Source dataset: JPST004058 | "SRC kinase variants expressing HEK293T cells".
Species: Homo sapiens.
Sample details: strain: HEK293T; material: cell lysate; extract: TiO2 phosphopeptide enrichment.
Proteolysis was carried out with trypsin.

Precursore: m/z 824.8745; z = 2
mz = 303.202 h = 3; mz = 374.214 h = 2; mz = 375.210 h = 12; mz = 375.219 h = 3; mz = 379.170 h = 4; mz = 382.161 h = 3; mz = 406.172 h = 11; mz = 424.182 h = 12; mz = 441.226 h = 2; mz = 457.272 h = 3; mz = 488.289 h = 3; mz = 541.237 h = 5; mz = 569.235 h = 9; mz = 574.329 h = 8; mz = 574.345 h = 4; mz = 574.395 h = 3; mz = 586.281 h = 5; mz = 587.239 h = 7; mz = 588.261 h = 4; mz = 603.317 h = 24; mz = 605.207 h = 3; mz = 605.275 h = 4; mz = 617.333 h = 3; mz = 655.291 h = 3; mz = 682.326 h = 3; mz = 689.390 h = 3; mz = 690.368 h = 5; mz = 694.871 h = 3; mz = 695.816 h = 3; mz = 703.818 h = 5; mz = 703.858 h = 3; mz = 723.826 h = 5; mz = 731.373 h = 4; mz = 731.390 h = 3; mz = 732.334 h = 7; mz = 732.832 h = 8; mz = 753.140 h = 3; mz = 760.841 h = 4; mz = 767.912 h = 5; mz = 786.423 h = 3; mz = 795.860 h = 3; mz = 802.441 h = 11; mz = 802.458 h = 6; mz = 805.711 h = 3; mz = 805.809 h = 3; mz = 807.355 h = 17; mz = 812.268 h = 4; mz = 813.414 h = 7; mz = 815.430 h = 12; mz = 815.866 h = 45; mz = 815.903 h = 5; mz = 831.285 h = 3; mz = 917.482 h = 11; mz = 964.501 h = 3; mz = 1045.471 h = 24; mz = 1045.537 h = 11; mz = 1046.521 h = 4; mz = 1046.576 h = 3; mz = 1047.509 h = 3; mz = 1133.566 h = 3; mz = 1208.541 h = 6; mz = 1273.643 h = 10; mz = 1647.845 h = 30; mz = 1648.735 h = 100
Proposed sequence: QGGPTYY[Phospho]IDTNALR
Confidence: 99%
Calculated monoisotopic mass: 1647.7294 Da
Error: +3.1 ppm
Explained intensity: 46%
Bond coverage: 8 of 13
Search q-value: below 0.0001
Species: Homo sapiens
Neutral mass: 1647.734 Da
Stretches of unproven order: I8-D9, T10-R14
Assignments: y5 at 574.329 | y7 at 802.441 | y8 at 1045.471 | y9 at 1208.541 | y10^2 at 655.291 | y11^2 at 703.818 | y12^2 at 732.334 | y13^2 at 760.841 | y12-NH3^2 at 723.826 | b5-NH3 at 424.182 | b6-NH3 at 587.239 | prec-H2O^2 at 815.866 | prec at 1648.735 | y12^2 isotope at 732.832